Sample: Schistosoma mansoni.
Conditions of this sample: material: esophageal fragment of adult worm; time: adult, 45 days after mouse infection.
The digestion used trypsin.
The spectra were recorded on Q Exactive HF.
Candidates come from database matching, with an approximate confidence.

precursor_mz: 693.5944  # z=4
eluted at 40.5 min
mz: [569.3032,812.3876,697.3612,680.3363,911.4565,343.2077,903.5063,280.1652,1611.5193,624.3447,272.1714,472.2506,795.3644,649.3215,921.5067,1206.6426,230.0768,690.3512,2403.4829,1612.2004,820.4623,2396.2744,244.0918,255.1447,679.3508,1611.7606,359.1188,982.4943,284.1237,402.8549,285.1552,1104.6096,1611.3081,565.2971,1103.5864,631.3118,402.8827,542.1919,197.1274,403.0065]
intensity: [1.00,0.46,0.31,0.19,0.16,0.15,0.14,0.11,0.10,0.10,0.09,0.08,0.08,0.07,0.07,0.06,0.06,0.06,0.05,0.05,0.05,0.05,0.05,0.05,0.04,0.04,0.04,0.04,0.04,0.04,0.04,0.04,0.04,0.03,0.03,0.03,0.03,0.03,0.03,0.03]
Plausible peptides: {"AVNDEGPGEPTRPTAPVTAVDQPEAPR": "high, 90%"}
Theoretical neutral mass: 2770.3522 Da
Share of listed intensity explained: 72%
Cleavages seen: 9 of 26
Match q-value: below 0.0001
Neutral mass: 2770.348 Da
Order not shown by the fragments: A1-N3, D4-T18, P26-R27
What each peak is: 197.1274 [int(PV)], 230.0768 [int(ND)], 244.0918 [int(DQ)], 255.1447 [y2-NH3], 272.1714 [y2], 284.1237 [int(EGP)], 285.1552 [b3], 343.2077 [y3], 359.1188 [int(NDE)], 472.2506 [y4], 569.3032 [y5], 624.3447 [int(PTRPTA)], 679.3508 [y6-H2O], 680.3363 [y6-NH3], 697.3612 [y6], 795.3644 [y7-NH3], 812.3876 [y7], 911.4565 [y8], 982.4943 [y9]